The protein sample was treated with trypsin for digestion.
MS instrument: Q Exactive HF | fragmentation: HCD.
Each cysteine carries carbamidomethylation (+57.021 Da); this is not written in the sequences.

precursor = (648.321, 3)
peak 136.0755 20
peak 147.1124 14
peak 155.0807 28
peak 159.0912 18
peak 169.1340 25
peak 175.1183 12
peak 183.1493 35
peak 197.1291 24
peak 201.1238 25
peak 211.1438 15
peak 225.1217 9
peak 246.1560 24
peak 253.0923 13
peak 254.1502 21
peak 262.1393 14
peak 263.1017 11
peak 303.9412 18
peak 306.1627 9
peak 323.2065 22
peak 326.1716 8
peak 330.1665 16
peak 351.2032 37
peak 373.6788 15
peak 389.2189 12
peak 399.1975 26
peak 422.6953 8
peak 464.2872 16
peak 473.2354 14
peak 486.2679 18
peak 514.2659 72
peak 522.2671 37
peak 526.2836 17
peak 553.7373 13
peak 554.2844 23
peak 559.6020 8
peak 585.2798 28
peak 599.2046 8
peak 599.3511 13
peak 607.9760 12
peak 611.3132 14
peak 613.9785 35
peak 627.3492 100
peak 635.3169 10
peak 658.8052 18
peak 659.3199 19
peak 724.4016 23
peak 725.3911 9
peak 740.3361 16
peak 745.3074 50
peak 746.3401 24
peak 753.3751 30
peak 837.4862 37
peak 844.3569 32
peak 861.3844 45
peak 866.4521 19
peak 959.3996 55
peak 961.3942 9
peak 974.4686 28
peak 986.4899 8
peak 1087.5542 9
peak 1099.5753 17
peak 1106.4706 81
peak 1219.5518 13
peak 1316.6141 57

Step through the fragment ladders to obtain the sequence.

Precursor record: m/z 648.321 | charge 3+ | neutral mass 1941.941 Da.

Here is the y series, read from the C-terminus and starting from water plus a proton (19.018):
y1 147.1124: +128.0946 = K
y2 262.1393: +115.0269 = D
y3 399.1975: +137.0582 = H
y4 585.2798: +186.0823 = W
y5 745.3074: +160.0276 = C(+57.02)
y7 959.3996: +214.0922 = possibly D + V
y8 1106.4706: +147.0710 = F
y9 1219.5518: +113.0812 = L/I
y10 1316.6141: +97.0623 = P
Delta mass, final y ion to intact peptide (MH+): 626.33 = unidentified residues

Stepping through the b ions from the N-terminus, beginning from a proton (1.007):
b2 211.1438: +210.1365 = possibly L/I + P
b? 464.2872: +253.1434 = possibly P + R
b? 627.3492: +163.0620 = Y
b? 724.4016: +97.0524 = P
b? 837.4862: +113.0846 = L/I
b? 1099.5753: +262.0891 = possibly D + F, or M + M

From b 1099.5753, y 959.3996 and the neutral mass: 115.02 = D
From b 1099.5753, y 745.3074 and the neutral mass: 99.07 = V

These steps get as far as <gap 210.1365><gap 253.1434>YPLFDVCWHDK, leaving the gaps open. L is written for L/I.

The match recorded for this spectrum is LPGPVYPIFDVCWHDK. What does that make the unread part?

LP accounts for the 210.1365 gap (calc. 210.137).
GPV accounts for the 253.1434 gap (calc. 253.143).
Its calculated mass is 1941.945 Da, and the precursor gives 1941.941.

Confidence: very strong
Annotation: 627.3492 -> b6, 1106.4706 -> y8, 514.2659 -> internal PGPVY, 1316.6141 -> y10, 959.3996 -> y7, 745.3074 -> y5, 837.4862 -> b8, 351.2032 -> internal PGPV, 183.1493 -> a2, 585.2798 -> y4, 155.0807 -> internal PG, 399.1975 -> y3, 169.1340 -> internal PV-CO, 197.1291 -> internal PV, 724.4016 -> b7, 254.1502 -> internal GPV, 136.0755 -> Imm-Y, 658.8052 -> y10++, 159.0912 -> Imm-W, 1099.5753 -> b10, 740.3361 -> y11++, 464.2872 -> b5, 211.1438 -> b2, 262.1393 -> y2, 147.1124 -> y1, 473.2354 -> internal PIFD, 611.3132 -> internal PGPVYP, 553.7373 -> y8++, 599.3511 -> a6, 1219.5518 -> y9, 253.0923 -> internal HD, 263.1017 -> internal FD, 599.2046 -> internal CWHD, 422.6953 -> y6++